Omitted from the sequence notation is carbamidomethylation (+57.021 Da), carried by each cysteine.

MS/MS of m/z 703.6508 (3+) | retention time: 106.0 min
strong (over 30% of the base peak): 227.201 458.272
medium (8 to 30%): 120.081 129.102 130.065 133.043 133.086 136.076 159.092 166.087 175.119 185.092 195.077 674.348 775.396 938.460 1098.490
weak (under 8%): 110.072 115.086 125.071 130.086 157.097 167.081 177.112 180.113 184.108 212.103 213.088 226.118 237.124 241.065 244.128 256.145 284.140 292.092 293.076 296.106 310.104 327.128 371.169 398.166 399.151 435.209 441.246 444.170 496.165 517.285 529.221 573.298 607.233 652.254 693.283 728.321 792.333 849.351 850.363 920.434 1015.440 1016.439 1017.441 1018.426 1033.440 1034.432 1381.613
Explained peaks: 175.119 y1 +R; 458.272 y4 +PSV; 573.298 y5 +D; 674.348 y6 +T; 775.396 y7 +T; 938.460 y8 +Y; 1098.490 y9 +C; 1381.613 y11 +PW; 212.103 b2 +NP; 327.128 b3 +D; 398.166 b4 +A; 728.321 b7 +DKS; 441.246 y4-NH3; 195.077 b2-NH3; 310.104 b3-NH3; 496.165 b5-NH3; 184.108 a2; 157.097 int. SP-CO; 167.081 int. SP-H2O; 185.092 int. SP; 213.088 int. PD; 244.128 int. DK; 256.145 int. PW-CO; 284.140 int. PW; 371.169 int. SPW; 399.151 int. PDAD; 444.170 int. PWC; 607.233 int. PWCY; 133.043 immonium C(cam); 136.076 immonium Y; 159.092 immonium W
Call: NPDADKSPWCYTTDPSVR
Confidence: 99%
Modifications: only the fixed ones
Molecular formula: C90H133N25O32S
Bond coverage: 11 of 17
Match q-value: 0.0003
Precursor neutral mass: 2107.931 Da

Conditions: Sample: Canis lupus familiaris. Conditions of this sample: material: serum; extract: SCX elution 100 mM NH4HCO3. The enzyme used for digestion was trypsin. Data were collected on Q Exactive.